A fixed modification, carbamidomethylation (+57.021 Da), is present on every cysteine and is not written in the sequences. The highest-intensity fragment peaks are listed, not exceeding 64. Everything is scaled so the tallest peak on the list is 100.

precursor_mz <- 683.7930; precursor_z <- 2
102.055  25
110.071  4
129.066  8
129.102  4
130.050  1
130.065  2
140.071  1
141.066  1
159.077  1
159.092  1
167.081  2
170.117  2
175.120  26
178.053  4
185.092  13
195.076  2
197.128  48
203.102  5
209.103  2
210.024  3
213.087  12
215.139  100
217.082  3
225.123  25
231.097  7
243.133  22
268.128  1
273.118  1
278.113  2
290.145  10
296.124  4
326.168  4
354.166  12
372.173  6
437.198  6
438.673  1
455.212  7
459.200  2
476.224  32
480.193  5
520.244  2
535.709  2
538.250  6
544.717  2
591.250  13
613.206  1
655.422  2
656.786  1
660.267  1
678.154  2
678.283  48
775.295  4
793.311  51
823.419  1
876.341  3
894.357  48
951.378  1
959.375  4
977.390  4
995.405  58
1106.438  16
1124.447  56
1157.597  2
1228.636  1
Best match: EIETTDSDWDR (very strong)
Formula: C56H83N15O25
Monoisotopic mass: 1365.5685 Da
Precursor error: +2.2 ppm
Cleavages seen: 9 of 10
Organism: Amycolatopsis mediterranei
Observed mass: 1365.571 Da
Stretches of unproven order: E1-I2
Annotation: a1 102.055, imm. W 159.092, y1 175.120, internal-TT-H2O 185.092, internal-TT 203.102, internal-ET-H2O 213.087, a2 215.139, internal-TD 217.082, b2-H2O 225.123, internal-ET 231.097, b2 243.133, y2-NH3 273.118, y2 290.145, b3-H2O 354.166, b3 372.173, y7-H2O++ 438.673, b4-H2O 455.212, y3-NH3 459.200, y3 476.224, y4 591.250, y5-H2O 660.267, y5 678.283, y6-H2O 775.295, y6 793.311, y7-H2O 876.341, y7 894.357, y8-H2O 977.390, y8 995.405, y9-H2O 1106.438, y9 1124.447

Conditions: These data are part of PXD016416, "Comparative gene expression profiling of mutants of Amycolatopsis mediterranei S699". The specimen is from Amycolatopsis mediterranei S699. Sample conditions: material: cells. Protein cleavage by trypsin. Spectra from Q Exactive.